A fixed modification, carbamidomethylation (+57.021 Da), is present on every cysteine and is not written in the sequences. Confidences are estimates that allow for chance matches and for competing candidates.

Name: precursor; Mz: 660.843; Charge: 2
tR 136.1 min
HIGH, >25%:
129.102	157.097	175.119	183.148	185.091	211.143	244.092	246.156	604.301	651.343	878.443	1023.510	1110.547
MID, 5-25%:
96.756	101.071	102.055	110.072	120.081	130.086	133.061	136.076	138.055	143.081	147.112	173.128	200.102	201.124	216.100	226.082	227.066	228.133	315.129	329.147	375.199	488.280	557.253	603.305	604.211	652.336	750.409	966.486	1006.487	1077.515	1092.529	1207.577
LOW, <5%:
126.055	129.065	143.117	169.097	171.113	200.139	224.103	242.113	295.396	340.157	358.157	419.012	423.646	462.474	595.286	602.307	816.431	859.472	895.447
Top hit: IPSGSEVYIEAR - very strong, 99%
Modified residues: none; Formula: C58H93N15O20; Calculated mass: 1319.6721 Da; Explained intensity: 62%; Neutral mass: 1319.671 Da; Residues whose order the peaks leave open: S5-E6
Peaks accounted for:
102.055 → E immonium
136.076 → Y immonium
157.097 → int. PS-CO
175.119 → y1
183.148 → a2
185.091 → int. PS
211.143 → b2
224.103 → int. PSG-H2O
242.113 → int. PSG
246.156 → y2
329.147 → int. PSGS
375.199 → y3
488.280 → y4
557.253 → int. PSGSEV
595.286 → y11-H2O++
604.301 → y11++
651.343 → y5
652.336 → prec-NH3++
750.409 → y6
966.486 → y8
1006.487 → y9-NH3
1023.510 → y9
1092.529 → y10-H2O
1110.547 → y10
1207.577 → y11

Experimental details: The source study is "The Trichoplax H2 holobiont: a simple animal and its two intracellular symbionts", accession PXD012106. The sample comes from Trichoplax sp. H2. Conditions of this sample: material: whole animals. Cleaved with trypsin. The spectra come from Q Exactive, and fragmentation was by HCD.